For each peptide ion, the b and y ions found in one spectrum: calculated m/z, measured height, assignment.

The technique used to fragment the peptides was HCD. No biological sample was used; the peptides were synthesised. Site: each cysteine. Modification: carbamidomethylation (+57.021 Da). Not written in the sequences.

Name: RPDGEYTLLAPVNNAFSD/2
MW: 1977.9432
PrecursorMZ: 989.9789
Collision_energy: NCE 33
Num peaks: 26
221.077 100 y2
254.161 70 b2
368.145 60 y3
369.188 200 b3
426.210 30 b4
439.182 10 y4
523.269 50 b9^2
555.252 50 b5
558.788 60 b10^2
607.314 20 b11^2
667.268 20 y6
713.870 10 b13^2
718.315 40 b6
770.891 70 b14^2
806.410 100 b15^2
819.363 60 b7
863.389 150 y8
932.447 190 b8
934.427 50 y9
1045.531 430 b9
1116.568 999 b10
1213.621 20 b11
1312.690 110 b12
1426.733 50 b13
1540.775 30 b14
1611.812 30 b15

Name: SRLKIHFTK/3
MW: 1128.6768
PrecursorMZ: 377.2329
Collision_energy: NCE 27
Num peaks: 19
147.113 360 y1
243.163 40 b4^2
244.140 130 b2
248.160 140 y2
266.648 470 y4^2
299.705 190 b5^2
323.190 160 y5^2
357.224 130 b3
368.235 999 b6^2
387.237 20 y6^2
395.229 430 y3
441.769 529 b7^2
443.779 40 y7^2
485.319 649 b4
492.293 509 b8^2
532.288 330 y4
598.404 180 b5
645.372 70 y5
735.462 70 b6

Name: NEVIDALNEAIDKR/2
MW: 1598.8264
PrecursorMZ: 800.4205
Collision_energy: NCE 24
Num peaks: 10
244.093 666 b2
303.214 500 y2
343.161 999 b3
629.344 333 y11^2
678.878 500 y12^2
845.448 333 y7
958.532 333 y8
1029.569 333 y9
1144.596 666 y10
1257.680 666 y11